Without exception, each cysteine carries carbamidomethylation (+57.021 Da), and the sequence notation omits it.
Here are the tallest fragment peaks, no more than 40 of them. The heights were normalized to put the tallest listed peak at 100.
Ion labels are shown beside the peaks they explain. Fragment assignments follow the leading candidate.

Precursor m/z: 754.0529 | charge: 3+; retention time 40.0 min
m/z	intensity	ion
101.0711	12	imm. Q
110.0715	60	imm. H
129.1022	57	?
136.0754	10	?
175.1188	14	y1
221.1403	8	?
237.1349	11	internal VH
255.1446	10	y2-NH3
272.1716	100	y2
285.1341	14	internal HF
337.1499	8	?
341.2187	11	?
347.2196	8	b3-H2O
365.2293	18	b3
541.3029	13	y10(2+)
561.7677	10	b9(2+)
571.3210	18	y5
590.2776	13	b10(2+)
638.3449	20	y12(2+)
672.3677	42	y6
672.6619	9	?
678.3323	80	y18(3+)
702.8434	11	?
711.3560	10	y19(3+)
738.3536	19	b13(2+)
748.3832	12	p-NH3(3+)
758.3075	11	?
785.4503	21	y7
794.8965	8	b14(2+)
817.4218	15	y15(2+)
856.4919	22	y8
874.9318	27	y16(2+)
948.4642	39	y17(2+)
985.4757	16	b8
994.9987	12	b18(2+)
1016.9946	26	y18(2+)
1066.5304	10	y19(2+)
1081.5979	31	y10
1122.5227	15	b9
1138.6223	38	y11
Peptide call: KVHFDTQEHGPQAITGLEPR
Confidence: firm
Other possibilities: n/a
Calculated monoisotopic mass: 2259.1396 Da | Mass error: -1.2 ppm | Matched intensity: 86% | Backbone bonds with an ion: 14 of 19 | Protein match: Stabilizer of axonemal microtubules 4 (SAXO4, Q7Z5V6) | Measured neutral mass: 2259.137 Da

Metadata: Sample source (organism): Homo sapiens. The sample: material: ejaculated spermatozoa. For digestion, trypsin was used. MS/MS fragmentation: HCD.